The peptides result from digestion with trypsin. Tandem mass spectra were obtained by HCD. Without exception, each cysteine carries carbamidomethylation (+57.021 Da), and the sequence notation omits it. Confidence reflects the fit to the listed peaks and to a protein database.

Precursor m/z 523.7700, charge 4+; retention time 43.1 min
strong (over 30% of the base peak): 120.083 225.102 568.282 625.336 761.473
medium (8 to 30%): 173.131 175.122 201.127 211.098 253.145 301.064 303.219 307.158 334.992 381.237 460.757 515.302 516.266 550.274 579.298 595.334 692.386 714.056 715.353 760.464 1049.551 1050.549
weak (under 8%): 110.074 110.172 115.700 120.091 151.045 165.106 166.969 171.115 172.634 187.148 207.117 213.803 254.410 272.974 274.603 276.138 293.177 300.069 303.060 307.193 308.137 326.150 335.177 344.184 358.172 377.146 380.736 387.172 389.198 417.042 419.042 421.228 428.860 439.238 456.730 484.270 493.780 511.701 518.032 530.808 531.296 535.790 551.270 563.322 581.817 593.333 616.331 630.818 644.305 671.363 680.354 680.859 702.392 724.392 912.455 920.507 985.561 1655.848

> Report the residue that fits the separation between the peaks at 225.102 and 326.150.
Peak-to-peak difference 101.048; matches threonine (T), residue mass 101.048.

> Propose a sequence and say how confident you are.
1. SHTLEFQSLEDLIM[Oxidation]EKR (secure)

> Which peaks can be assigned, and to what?
110.074 imm(H); 120.083 imm(F); 173.131 internal SL-28; 175.122 y(1); 201.127 internal SL; 225.102 b(2); 276.138 internal FQ; 303.219 y(2); 308.137 b(3)-18; 326.150 b(3); 344.184 internal TLE; 421.228 b(4)-18; 439.238 b(4); 460.757 y(7)^2; 515.302 y(4)-64; 516.266 y(8)-18^2; 550.274 b(5)-18; 568.282 b(5); 579.298 y(4); 581.817 y(9)^2; 593.333 y(10)-64^2; 616.331 y(10)-18^2; 625.336 y(10)^2; 644.305 b(11)^2; 680.354 y(11)-18^2; 680.859 y(11)-17^2; 692.386 y(5); 715.353 b(6); 920.507 y(7); 1049.551 y(8); 1050.549 y(8) isotope

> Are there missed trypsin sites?
The sequence shows 1: after K16.